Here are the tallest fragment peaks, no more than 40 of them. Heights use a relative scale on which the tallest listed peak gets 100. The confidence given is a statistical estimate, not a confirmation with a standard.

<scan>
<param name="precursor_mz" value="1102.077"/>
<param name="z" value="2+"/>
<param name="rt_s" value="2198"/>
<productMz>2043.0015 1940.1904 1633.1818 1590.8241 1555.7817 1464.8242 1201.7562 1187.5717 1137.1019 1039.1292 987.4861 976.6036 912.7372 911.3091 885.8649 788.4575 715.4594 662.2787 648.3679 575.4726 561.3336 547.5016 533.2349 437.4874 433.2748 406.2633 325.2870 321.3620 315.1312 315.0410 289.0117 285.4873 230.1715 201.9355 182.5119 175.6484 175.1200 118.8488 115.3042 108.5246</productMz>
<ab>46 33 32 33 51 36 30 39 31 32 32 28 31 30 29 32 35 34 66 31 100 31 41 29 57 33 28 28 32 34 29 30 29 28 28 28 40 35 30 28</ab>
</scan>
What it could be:
* [TMTpro]-QQSPASIGQVIQEGGEDR (0.90)
Mods: a TMTpro tag on the N-terminus
Matched intensity: 32%
Measured neutral mass: 2202.139 Da
Residues the ladder does not order: P4-I7, G8-Q12, G14-D17
Marked peaks: y1 (175.1200) | y5 (533.2349) | y6 (662.2787) | y11 (1187.5717) | y15 (1555.7817) | b1 (433.2748) | b2 (561.3336) | b3 (648.3679) | internal QEG (315.1312)

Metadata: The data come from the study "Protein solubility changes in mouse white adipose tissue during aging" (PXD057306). Organism(s): Mus musculus. Conditions of this sample: run type: fraction series; material: white adipose tissue; fraction: basic pH reverse phase fraction 19. Digestion protease: trypsin. Fragmentation by HCD; spectra measured on Q Exactive HF.